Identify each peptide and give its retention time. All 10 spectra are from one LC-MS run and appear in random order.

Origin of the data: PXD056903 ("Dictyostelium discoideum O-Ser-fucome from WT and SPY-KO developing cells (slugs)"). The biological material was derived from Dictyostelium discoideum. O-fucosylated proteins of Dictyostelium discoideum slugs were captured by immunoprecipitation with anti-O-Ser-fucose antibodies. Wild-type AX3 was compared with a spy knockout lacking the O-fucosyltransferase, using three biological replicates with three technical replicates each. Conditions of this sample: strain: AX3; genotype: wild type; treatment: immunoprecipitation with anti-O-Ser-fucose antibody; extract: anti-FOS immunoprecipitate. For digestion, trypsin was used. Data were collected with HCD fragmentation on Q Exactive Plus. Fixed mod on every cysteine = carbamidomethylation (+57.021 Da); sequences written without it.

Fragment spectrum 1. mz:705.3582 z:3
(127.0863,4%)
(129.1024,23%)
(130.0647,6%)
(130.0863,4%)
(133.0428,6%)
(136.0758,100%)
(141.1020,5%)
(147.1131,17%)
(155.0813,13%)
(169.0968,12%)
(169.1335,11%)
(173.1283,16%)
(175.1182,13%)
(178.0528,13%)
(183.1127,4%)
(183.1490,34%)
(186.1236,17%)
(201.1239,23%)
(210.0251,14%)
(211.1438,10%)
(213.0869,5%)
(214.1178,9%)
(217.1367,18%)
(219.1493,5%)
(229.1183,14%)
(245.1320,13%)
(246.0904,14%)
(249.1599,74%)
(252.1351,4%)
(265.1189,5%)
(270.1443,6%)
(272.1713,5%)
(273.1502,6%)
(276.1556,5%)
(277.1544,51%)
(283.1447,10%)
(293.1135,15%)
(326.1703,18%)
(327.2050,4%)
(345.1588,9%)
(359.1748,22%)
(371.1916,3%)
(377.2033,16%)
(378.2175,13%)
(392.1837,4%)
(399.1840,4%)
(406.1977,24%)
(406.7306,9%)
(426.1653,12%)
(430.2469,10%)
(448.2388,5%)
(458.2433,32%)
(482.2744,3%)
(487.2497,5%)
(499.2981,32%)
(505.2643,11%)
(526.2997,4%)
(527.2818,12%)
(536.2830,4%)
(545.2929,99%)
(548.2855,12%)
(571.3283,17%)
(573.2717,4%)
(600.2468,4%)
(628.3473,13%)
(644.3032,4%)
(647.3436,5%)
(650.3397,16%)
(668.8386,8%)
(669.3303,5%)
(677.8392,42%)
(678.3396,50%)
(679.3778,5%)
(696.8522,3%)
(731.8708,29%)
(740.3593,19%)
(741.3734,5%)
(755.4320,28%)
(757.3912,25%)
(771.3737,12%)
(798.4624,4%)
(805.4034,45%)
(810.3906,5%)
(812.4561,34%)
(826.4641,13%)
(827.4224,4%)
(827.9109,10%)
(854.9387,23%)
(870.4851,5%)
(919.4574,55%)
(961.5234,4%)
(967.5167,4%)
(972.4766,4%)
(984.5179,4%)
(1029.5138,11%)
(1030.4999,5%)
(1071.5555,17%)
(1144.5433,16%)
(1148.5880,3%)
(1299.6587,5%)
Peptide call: LYEVFYDLSNGGKEPLNR
Conf.: confident, 99%
Annotation:
y1 175.1182
y4 499.2981
y5 628.3473
y8 870.4851
y9 984.5179
y10 1071.5555
y10 2+ 536.2830
y12 1299.6587
y12 2+ 650.3397
y13 2+ 731.8708
y14 2+ 805.4034
y15 2+ 854.9387
y16 2+ 919.4574
b2 277.1544
b3 406.1977
b4 505.2643
y4-NH3 482.2744
y10-H2O 2+ 527.2818
b4-H2O 487.2497
a2 249.1599
internal YEV 392.1837
internal FYD 426.1653
immonium Y 136.0758
Likely co-fragmented peptide: IMNVIGEPIDGCGPIPATEK/3 at m/z 704.35, with y1 147.1131, b2 245.1320, y2 276.1556, b3 359.1748, y3 377.2033, y4 448.2388, b4 458.2433, y5 545.2929, b5 571.3283, y7 755.4320, b7 757.3912, y8 812.4561, y9 972.4766
Retention time: 41.4 min

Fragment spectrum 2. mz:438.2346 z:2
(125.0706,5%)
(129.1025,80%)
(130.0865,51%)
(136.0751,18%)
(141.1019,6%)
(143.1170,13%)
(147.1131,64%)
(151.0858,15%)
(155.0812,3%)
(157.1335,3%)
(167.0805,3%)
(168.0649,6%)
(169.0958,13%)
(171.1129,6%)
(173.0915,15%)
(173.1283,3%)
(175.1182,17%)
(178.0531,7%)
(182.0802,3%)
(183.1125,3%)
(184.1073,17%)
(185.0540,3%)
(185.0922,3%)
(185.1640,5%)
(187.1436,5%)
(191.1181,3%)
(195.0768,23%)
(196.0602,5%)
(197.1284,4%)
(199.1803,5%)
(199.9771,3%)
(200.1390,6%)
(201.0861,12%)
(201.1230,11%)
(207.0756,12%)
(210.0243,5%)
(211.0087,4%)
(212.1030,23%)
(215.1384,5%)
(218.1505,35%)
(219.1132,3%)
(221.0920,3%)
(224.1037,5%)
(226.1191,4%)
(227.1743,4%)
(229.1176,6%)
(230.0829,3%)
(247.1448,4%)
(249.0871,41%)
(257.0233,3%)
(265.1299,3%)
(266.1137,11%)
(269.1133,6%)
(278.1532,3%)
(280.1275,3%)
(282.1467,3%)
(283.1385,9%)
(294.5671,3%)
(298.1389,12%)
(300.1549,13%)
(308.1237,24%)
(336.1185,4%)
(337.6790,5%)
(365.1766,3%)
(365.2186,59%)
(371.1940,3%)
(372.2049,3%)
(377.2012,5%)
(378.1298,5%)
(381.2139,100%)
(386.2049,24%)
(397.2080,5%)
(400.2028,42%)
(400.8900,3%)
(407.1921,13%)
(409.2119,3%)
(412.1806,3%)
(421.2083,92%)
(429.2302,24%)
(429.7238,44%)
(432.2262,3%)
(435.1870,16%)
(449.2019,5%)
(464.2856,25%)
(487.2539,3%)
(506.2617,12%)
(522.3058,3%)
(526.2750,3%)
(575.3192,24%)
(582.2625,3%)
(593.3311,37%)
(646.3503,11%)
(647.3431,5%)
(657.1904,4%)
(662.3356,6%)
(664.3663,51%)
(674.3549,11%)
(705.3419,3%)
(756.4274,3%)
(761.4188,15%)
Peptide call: NPAEVFAK
Conf.: confident, 99%
Annotation:
y1 147.1131
y2 218.1505
y3 365.2186
y4 464.2856
y5 593.3311
y6 664.3663
y7 761.4188
y7 2+ 381.2139
b2 212.1030
b3 283.1385
b4 412.1806
y1-H2O 129.1025
y1-NH3 130.0865
y2-H2O 200.1390
y2-NH3 201.1230
y5-H2O 575.3192
y6-H2O 646.3503
y6-NH3 647.3431
y7-H2O 2+ 372.2049
b2-NH3 195.0768
b3-H2O 265.1299
b3-NH3 266.1137
a2 184.1073
precursor-H2O 2+ 429.2302
precursor-NH3 2+ 429.7238
internal PA-CO 141.1019
internal PA 169.0958
internal AE-CO 173.0915
internal FA-CO 191.1181
internal AE 201.0861
internal FA 219.1132
internal EV 229.1176
internal VF 247.1448
internal PAE-H2O 280.1275
internal AEV-H2O 282.1467
internal PAE 298.1389
internal AEV 300.1549
internal PAEV 397.2080
Retention time: 22.9 min

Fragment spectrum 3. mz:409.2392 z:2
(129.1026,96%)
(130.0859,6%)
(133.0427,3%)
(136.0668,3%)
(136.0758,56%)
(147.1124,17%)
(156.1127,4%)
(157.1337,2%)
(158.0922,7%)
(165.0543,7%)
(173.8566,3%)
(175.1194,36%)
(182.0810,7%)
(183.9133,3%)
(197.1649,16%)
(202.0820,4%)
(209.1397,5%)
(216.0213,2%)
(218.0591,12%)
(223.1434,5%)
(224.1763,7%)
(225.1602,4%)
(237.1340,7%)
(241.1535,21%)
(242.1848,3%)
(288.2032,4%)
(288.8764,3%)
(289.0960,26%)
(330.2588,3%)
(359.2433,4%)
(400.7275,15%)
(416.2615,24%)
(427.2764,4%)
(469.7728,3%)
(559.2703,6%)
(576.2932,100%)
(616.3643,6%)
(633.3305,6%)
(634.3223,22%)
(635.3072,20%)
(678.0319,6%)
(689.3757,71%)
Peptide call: KLCGALR
Conf.: confident, 99%
Annotation:
y1 175.1194
y2 288.2032
y3 359.2433
y4 416.2615
y5 576.2932
y6 689.3757
b2 242.1848
y1-NH3 158.0922
y5-NH3 559.2703
b2-H2O 224.1763
b2-NH3 225.1602
precursor-NH3 2+ 400.7275
internal CG 218.0591
internal CGA 289.0960
immonium C(cam) 133.0427
Retention time: 13.9 min

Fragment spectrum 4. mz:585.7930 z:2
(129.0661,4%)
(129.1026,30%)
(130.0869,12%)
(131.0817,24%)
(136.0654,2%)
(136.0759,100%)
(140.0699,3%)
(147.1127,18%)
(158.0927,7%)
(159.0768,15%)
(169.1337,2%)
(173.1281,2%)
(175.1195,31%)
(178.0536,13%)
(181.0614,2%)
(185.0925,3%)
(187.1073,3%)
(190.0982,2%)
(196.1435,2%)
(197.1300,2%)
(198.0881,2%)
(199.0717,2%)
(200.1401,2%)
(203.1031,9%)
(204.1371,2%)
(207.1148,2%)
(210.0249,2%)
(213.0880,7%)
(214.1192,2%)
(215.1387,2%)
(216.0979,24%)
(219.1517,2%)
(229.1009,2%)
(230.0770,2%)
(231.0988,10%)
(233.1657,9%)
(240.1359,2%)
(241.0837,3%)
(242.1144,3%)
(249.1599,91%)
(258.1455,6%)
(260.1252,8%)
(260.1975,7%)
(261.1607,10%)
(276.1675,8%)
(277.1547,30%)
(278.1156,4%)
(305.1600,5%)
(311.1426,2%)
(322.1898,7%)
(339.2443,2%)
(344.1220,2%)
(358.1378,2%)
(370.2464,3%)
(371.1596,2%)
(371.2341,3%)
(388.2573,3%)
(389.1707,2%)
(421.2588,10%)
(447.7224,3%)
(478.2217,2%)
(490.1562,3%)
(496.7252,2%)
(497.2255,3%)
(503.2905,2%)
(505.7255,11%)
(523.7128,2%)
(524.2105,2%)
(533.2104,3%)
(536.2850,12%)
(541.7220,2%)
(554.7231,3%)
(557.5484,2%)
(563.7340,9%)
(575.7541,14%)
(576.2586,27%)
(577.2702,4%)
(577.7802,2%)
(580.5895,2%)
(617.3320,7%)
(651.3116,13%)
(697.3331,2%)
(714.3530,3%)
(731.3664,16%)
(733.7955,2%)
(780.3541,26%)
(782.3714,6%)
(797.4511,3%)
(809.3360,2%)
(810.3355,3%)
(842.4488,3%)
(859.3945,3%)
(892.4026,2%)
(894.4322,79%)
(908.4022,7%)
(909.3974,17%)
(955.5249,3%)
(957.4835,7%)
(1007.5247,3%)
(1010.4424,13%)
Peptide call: YIYNNDQLK
Conf.: confident, 99%
Annotation:
y1 147.1127
y2 260.1975
y3 388.2573
y4 503.2905
y5 617.3320
y6 731.3664
y7 894.4322
y7 2+ 447.7224
y8 1007.5247
b2 277.1547
y1-H2O 129.1026
y1-NH3 130.0869
y3-H2O 370.2464
y3-NH3 371.2341
y6-NH3 714.3530
a2 249.1599
precursor-NH3 2+ 577.2702
internal ND 230.0770
internal YN 278.1156
internal NND 344.1220
internal NDQ 358.1378
immonium Y 136.0759
Likely co-fragmented peptide: SATEEDDVFR/2 at m/z 584.76, with b2 159.0768, y1 175.1195, b3 260.1252, y2 322.1898, b4 389.1707, y3 421.2588, y4 536.2850, y5 651.3116, y6 780.3541, y7 909.3974, y8 1010.4424
Retention time: 25.2 min

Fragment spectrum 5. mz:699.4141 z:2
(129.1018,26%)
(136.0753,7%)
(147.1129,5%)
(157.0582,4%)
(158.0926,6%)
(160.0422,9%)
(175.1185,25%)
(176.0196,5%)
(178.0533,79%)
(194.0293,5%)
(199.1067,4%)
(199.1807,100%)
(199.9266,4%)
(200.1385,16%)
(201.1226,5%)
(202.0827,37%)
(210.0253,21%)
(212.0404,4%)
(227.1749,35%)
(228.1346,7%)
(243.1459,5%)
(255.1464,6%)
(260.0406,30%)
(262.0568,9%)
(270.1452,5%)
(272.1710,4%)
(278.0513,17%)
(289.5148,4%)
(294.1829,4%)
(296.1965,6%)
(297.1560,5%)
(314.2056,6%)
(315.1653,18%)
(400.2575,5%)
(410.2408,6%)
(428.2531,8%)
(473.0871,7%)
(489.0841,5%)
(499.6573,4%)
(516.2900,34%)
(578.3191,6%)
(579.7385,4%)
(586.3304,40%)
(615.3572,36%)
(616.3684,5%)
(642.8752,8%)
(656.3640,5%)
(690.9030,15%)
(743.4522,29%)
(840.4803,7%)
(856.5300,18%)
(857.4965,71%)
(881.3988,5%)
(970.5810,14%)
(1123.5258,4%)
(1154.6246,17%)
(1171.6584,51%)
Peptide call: LISNINKVNLNR
Conf.: confident, 99%
Annotation:
y1 175.1185
y4 516.2900
y5 615.3572
y6 743.4522
y7 857.4965
y8 970.5810
y10 1171.6584
y10 2+ 586.3304
y11 2+ 642.8752
b2 227.1749
b3 314.2056
b4 428.2531
y1-NH3 158.0926
y7-NH3 840.4803
y10-NH3 1154.6246
b3-H2O 296.1965
b4-H2O 410.2408
a2 199.1807
a4 400.2575
precursor-NH3 2+ 690.9030
internal NI-CO 200.1385
internal IS 201.1226
internal SN 202.0827
internal NI 228.1346
internal NK 243.1459
internal ISN-H2O 297.1560
internal ISN 315.1653
Retention time: 25.9 min

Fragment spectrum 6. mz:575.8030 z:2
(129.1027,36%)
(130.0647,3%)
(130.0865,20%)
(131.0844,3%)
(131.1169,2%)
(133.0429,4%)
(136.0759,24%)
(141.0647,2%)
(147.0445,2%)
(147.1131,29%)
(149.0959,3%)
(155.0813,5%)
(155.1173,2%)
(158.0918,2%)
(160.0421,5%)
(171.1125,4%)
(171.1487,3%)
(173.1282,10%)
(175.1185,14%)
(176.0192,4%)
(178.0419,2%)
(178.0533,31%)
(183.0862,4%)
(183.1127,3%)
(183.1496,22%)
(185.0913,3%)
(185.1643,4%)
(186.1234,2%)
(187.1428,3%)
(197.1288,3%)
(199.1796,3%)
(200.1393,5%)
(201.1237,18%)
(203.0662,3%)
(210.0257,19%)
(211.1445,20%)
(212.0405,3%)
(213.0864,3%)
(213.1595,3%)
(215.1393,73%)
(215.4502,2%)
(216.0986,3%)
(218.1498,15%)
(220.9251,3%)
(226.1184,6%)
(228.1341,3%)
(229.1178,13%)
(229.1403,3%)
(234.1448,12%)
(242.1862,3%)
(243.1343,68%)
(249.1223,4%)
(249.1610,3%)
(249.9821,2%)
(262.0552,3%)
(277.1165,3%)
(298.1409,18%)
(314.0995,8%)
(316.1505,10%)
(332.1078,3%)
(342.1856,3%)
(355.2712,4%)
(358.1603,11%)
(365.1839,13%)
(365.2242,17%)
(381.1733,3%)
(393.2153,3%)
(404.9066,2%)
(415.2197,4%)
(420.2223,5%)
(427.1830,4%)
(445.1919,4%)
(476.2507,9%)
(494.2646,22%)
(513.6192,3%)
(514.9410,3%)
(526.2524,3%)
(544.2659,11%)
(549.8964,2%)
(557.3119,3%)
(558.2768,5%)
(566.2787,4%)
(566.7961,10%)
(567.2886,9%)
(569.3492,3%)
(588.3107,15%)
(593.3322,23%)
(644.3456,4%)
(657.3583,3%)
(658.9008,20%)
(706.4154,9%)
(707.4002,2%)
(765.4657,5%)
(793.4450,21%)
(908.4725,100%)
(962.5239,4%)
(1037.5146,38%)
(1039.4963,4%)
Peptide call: IEDSLVEFAK
Conf.: confident, 99%
Annotation:
y1 147.1131
y2 218.1498
y4 494.2646
y5 593.3322
y6 706.4154
y7 793.4450
y8 908.4725
y9 1037.5146
b2 243.1343
b3 358.1603
b4 445.1919
b5 558.2768
y1-H2O 129.1027
y1-NH3 130.0865
y2-H2O 200.1393
y2-NH3 201.1237
y4-H2O 476.2507
b4-H2O 427.1830
a2 215.1393
precursor-H2O 2+ 566.7961
precursor-NH3 2+ 567.2886
internal LV-CO 185.1643
internal DS 203.0662
internal LV 213.1595
internal VE 229.1178
internal EF-CO 249.1223
internal EF 277.1165
internal DSL-H2O 298.1409
internal EDS-H2O 314.0995
internal DSL 316.1505
internal EDS 332.1078
internal DSLV 415.2197
Retention time: 35.8 min

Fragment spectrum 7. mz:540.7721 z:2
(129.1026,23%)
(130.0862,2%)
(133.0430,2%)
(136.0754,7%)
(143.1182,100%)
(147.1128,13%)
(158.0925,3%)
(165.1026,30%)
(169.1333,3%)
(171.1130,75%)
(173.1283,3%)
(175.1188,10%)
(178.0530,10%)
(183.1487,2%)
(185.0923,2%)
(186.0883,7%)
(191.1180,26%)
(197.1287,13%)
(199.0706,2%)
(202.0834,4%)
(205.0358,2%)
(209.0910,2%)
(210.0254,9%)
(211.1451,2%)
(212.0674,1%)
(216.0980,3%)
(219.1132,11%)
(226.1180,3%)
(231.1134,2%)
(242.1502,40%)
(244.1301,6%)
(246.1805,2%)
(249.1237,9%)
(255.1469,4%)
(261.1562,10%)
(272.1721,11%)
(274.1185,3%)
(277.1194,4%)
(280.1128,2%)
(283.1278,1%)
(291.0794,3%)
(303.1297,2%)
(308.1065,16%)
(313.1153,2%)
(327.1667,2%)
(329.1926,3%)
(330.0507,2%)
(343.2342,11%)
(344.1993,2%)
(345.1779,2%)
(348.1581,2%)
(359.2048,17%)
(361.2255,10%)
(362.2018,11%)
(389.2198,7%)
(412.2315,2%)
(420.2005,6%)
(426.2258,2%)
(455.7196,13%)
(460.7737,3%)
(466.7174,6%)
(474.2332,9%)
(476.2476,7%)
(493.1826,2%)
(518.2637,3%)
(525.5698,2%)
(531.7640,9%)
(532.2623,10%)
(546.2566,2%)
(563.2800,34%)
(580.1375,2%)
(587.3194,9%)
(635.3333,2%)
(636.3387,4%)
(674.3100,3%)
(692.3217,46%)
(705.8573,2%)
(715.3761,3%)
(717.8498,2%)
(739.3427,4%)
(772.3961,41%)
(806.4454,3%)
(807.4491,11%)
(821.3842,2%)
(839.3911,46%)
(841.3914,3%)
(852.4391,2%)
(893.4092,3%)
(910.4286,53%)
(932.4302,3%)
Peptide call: GLAFESNTNK
Conf.: confident, 99%
Annotation:
y1 147.1128
y2 261.1562
y3 362.2018
y4 476.2476
y5 563.2800
y6 692.3217
y7 839.3911
y7 2+ 420.2005
y8 910.4286
y8 2+ 455.7196
b2 171.1130
b3 242.1502
b4 389.2198
b5 518.2637
y1-H2O 129.1026
y1-NH3 130.0862
y2-NH3 244.1301
y3-NH3 345.1779
y5-NH3 546.2566
y6-H2O 674.3100
y7-H2O 821.3842
y8-NH3 893.4092
a2 143.1182
a4 361.2255
precursor-H2O 2+ 531.7640
precursor-NH3 2+ 532.2623
internal AF-CO 191.1180
internal SN 202.0834
internal NT 216.0980
internal AF 219.1132
internal FE-CO 249.1237
internal FE 277.1194
internal SNT 303.1297
internal AFE 348.1581
Retention time: 22.6 min

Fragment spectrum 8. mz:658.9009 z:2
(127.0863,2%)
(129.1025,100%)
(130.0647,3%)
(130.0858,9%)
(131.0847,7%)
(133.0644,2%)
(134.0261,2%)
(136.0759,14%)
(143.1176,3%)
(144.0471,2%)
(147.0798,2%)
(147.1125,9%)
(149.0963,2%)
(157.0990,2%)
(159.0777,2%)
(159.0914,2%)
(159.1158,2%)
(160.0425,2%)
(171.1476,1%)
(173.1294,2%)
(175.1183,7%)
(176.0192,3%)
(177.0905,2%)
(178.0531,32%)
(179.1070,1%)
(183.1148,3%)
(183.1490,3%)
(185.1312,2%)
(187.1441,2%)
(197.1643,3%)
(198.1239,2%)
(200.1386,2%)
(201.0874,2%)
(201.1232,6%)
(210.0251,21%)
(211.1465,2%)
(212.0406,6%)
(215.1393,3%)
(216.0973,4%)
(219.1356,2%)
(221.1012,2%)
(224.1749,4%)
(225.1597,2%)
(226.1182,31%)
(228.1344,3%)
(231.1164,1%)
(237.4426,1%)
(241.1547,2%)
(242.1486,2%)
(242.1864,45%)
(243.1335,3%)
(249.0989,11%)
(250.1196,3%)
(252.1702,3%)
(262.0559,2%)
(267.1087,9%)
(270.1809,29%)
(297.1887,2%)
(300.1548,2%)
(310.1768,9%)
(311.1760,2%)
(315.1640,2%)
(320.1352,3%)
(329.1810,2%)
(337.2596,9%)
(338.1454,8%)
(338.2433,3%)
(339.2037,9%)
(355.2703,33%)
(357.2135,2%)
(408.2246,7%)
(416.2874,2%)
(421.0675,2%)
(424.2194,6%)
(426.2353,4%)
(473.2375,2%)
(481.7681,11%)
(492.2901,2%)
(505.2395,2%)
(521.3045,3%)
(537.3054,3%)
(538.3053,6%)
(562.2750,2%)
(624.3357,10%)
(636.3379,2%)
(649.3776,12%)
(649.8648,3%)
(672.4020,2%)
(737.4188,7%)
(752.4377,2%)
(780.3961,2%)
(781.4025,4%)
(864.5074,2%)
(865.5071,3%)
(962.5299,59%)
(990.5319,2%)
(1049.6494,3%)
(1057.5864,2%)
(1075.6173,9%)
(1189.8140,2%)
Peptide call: IKIPQISINYK
Conf.: confident, 99%
Annotation:
y1 147.1125
y2 310.1768
y3 424.2194
y4 537.3054
y5 624.3357
y6 737.4188
y8 962.5299
y8 2+ 481.7681
y9 1075.6173
y9 2+ 538.3053
b2 242.1864
b3 355.2703
y1-H2O 129.1025
y1-NH3 130.0858
b2-H2O 224.1749
b2-NH3 225.1597
b3-H2O 337.2596
b3-NH3 338.2433
internal SIN 315.1640
internal QIS 329.1810
internal IPQ 339.2037
internal PQIS 426.2353
immonium Y 136.0759
Retention time: 35.6 min

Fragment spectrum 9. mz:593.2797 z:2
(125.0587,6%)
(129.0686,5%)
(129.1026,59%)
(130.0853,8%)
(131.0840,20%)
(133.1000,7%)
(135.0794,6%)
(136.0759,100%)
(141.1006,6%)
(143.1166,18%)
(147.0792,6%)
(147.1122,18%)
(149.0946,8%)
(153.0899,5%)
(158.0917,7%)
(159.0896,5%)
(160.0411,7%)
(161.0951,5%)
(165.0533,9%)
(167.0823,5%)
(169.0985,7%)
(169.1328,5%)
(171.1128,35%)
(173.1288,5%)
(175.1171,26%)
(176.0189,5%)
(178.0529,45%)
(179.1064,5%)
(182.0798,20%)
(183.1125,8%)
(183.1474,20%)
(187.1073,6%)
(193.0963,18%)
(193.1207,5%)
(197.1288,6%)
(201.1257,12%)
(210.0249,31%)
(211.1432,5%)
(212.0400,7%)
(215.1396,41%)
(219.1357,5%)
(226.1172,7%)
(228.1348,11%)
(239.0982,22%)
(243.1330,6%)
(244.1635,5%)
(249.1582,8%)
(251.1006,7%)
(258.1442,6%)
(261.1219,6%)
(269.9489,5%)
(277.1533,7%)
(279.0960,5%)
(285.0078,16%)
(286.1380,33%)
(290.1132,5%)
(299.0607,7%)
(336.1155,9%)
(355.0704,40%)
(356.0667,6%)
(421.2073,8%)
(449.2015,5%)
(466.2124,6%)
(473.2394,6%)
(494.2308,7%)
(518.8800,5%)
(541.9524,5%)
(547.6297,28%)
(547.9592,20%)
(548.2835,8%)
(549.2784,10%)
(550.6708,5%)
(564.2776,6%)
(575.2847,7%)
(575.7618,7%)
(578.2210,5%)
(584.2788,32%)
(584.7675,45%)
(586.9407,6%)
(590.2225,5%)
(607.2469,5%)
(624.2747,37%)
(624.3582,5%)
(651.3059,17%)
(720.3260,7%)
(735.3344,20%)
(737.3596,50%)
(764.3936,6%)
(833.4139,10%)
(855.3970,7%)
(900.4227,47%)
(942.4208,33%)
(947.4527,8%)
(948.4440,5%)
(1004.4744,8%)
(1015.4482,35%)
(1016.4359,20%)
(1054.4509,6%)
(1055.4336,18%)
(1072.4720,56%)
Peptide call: LGDYLRDNGY
Conf.: confident, 99%
Annotation:
y1 182.0798
y2 239.0982
y5 624.2747
y6 737.3596
y7 900.4227
y8 1015.4482
y9 1072.4720
b2 171.1128
b3 286.1380
b4 449.2015
b7 833.4139
b8 947.4527
b9 1004.4744
y3-NH3 336.1155
y5-NH3 607.2469
y6-NH3 720.3260
y9-H2O 1054.4509
y9-NH3 1055.4336
b9-NH3 2+ 494.2308
a2 143.1166
a3 258.1442
a4 421.2073
precursor-H2O 2+ 584.2788
precursor-NH3 2+ 584.7675
internal YL-CO 249.1582
internal DY-CO 251.1006
internal YL 277.1533
internal DY 279.0960
internal DYLR 548.2835
immonium Y 136.0759
Retention time: 31.4 min

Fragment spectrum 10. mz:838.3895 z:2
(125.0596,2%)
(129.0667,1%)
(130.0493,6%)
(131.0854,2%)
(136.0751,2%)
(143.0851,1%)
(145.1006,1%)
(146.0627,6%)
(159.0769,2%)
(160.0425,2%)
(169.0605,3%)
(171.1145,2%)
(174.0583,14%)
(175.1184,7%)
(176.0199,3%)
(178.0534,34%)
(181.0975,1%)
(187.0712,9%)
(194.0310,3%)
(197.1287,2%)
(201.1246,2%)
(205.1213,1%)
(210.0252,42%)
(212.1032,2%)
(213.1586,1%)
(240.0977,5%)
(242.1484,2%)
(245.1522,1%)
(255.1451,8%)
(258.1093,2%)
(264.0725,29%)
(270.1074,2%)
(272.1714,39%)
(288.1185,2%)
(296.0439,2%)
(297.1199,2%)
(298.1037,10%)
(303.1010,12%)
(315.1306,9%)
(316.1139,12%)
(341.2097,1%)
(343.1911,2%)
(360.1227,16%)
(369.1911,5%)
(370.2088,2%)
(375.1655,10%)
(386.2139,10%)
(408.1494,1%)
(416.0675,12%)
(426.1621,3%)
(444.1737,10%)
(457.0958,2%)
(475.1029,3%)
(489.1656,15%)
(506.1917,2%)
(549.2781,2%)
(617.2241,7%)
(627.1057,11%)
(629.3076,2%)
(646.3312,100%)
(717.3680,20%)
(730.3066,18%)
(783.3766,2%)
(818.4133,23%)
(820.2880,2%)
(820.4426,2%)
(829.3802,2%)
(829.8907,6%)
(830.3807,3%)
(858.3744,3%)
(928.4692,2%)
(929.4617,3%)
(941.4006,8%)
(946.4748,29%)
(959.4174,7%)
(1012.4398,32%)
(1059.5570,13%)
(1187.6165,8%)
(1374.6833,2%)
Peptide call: [Acetyl]-MEGEQLQTAPYNPR
Conf.: confident, 99%
Annotation:
y1 175.1184
y2 272.1714
y3 386.2139
y4 549.2781
y5 646.3312
y6 717.3680
y7 818.4133
y8 946.4748
y9 1059.5570
y10 1187.6165
b1 174.0583
b2 303.1010
b3 360.1227
b4 489.1656
b5 617.2241
b6 730.3066
b7 858.3744
b8 959.4174
y2-NH3 255.1451
y3-NH3 369.1911
y5-NH3 629.3076
y8-H2O 928.4692
b8-H2O 941.4006
b9-H2O 1012.4398
a1 146.0627
precursor-H2O 2+ 829.3802
internal EG-CO 159.0769
internal EG-H2O 169.0605
internal EG 187.0712
internal NP 212.1032
internal EQ-H2O 240.0977
internal QL 242.1484
internal EQ 258.1093
internal GEQ-H2O 297.1199
internal EGE-H2O 298.1037
internal GEQ 315.1306
internal EGE 316.1139
internal QLQ 370.2088
internal PYN 375.1655
internal EGEQ 444.1737
immonium Y 136.0751
Retention time: 36.4 min